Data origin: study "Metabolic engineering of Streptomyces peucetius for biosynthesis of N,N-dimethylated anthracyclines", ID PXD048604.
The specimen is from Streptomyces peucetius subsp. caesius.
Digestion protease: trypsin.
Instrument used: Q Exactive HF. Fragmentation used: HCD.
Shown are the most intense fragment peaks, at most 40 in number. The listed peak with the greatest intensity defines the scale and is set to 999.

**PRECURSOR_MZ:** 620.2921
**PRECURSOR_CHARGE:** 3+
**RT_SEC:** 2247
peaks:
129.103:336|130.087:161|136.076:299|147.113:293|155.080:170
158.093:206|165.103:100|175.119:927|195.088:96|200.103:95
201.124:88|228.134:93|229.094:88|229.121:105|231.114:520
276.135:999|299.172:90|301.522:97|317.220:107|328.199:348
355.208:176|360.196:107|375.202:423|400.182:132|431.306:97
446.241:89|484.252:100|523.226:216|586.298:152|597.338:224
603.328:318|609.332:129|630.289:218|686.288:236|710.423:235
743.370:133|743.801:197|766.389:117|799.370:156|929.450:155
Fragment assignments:
y1 +K: 147.113
y8: 929.450
b2 +HG: 195.088
b6: 523.226
b7 +Y: 686.288
b8 +L: 799.370
b14^2: 743.801
y1-18: 129.103
y1-17: 130.087
internal GAA: 200.103
immonium Y: 136.076
Proposed sequence: HGEGAAYLMC(+57.02)SHGDIIK (0.90)
Elemental formula: C79H123N23O25S2
Calculated mass: 1857.8502 Da
Cleavages seen: 7 of 16
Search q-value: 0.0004
Measured neutral mass: 1857.854 Da
Residues the ladder does not order: H1-G2, E3-A6, C10-D14